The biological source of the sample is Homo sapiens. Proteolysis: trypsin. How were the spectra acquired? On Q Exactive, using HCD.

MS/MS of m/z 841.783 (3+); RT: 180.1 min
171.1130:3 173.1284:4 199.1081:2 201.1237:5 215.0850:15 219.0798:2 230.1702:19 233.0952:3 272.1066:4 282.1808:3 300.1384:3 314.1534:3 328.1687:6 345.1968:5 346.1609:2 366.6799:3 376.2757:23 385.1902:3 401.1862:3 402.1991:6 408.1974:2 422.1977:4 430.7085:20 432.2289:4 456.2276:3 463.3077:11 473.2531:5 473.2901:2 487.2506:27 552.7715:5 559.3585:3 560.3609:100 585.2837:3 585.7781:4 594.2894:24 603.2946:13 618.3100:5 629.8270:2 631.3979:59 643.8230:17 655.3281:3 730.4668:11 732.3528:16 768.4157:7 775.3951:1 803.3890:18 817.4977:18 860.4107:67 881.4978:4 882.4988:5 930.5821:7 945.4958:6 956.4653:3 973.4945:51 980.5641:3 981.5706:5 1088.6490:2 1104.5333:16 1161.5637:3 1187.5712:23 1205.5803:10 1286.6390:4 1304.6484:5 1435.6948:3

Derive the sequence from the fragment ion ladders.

At charge 3+, a precursor m/z of 841.783 gives a neutral mass of 2522.327 Da.

Here is the y series, read from the C-terminus and starting from water plus a proton (19.018):
y1 376.2757: +357.2579 = K(+229.16)
y2 463.3077: +87.0320 = S
y3 560.3609: +97.0532 = P
y4 631.3979: +71.0370 = A
y5 730.4668: +99.0689 = V
y6 817.4977: +87.0309 = S
y7 930.5821: +113.0844 = L/I
y9 1088.6490: +158.0669 = maybe A + S, or G + T; order not shown
What is left from the last y ion to MH+: 1434.69 = an unassigned stretch

b fragments, read from the N-terminus, starting with one proton (1.007):
b1 345.1968: +344.1895 = D with the terminal +229.16
b2 432.2289: +87.0321 = S
b3 618.3100: +186.0811 = W
b4 732.3528: +114.0428 = N
b5 803.3890: +71.0362 = A
b6 860.4107: +57.0217 = G
b7 973.4945: +113.0838 = L/I
b8 1104.5333: +131.0388 = M
b9 1205.5803: +101.0470 = T
b10 1304.6484: +99.0681 = V
b11 1435.6948: +131.0464 = M

Partial sequence: (+229.16)-DSWNAGLMTVM[158.0669 Da]LSVAPSK(+229.16). Any L could be I.

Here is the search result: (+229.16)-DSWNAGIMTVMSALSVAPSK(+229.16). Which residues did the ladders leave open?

158.0669 Da is SA, whose residues add up to 158.069.
Its calculated mass is 2522.328 Da, and the precursor gives 2522.327.

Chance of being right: 99%
Identified fragments: 376.2757 = y1; 463.3077 = y2; 560.3609 = y3; 631.3979 = y4; 730.4668 = y5; 817.4977 = y6; 930.5821 = y7; 1088.6490 = y9; 345.1968 = b1; 432.2289 = b2; 618.3100 = b3; 732.3528 = b4; 803.3890 = b5; 860.4107 = b6; 973.4945 = b7; 1104.5333 = b8; 1205.5803 = b9; 1304.6484 = b10; 1435.6948 = b11; 956.4653 = b7-17; 1187.5712 = b9-18; 1286.6390 = b10-18; 775.3951 = a5; 945.4958 = a7; 171.1130 = internal GI; 173.1284 = internal TV-28; 201.1237 = internal TV; 215.0850 = internal MT-18; 219.0798 = internal MS; 233.0952 = internal MT; 230.1702 = whole tag